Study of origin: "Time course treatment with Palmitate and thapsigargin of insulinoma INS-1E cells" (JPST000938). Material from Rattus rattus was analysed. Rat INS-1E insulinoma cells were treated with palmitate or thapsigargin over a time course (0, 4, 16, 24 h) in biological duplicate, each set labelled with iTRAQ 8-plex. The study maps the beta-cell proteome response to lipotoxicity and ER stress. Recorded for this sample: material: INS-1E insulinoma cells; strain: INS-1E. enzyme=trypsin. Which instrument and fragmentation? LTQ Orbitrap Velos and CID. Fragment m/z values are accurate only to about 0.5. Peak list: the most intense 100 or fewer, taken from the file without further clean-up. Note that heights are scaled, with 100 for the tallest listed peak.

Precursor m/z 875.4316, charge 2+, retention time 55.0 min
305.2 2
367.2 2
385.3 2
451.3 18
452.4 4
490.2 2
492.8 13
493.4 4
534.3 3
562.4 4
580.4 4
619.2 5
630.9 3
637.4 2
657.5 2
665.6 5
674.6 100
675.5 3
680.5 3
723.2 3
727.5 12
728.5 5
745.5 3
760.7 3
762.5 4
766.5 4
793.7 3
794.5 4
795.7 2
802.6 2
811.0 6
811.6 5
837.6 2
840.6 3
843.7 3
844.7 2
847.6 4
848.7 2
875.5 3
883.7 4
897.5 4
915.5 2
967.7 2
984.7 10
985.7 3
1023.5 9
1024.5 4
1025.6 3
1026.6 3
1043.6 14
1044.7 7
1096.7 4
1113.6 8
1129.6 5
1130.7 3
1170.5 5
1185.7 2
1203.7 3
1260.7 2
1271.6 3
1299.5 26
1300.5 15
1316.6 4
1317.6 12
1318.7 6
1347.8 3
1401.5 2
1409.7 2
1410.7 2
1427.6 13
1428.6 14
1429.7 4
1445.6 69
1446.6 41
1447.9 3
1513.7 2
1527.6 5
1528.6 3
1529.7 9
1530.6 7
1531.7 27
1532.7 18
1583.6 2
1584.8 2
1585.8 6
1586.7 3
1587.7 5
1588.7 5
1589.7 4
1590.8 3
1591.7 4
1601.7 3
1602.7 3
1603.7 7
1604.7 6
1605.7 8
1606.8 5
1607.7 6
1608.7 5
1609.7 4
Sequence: [Acetyl]-STGDSFETRFEK[iTRAQ8plex]
Confidence in the match: firm, 99%
Modified residues: acetylation on the N-terminus and an iTRAQ 8-plex tag on K12
Elemental formula: C69[13C]7H116N19[15N]O27
Matched intensity: 50%
Bonds covered: 8 of 11
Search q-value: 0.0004
Precursor neutral mass: 1748.849 Da
Peak labels: y8++ (674.6) | y9-NH3 (1445.6) | y9-NH3 isotope (1446.6) | b11 (1299.5) | y1 (451.3) | b11 isotope (1300.5) | y3 (727.5) | y5 (984.7) | b9 (1023.5) | y6 (1113.6) | y11++ (811.0) | b10 (1170.5) | y3 isotope (728.5) | b6-H2O (619.2) | y2 (580.4) | y6-NH3 (1096.7) | y2-H2O (562.4) | y1 isotope (452.4) | b9 isotope (1024.5) | a11 (1271.6) | y8 (1347.8) | y7++ (630.9) | y5 isotope (985.7) | b5 (490.2) | y7 (1260.7) | b6 (637.4)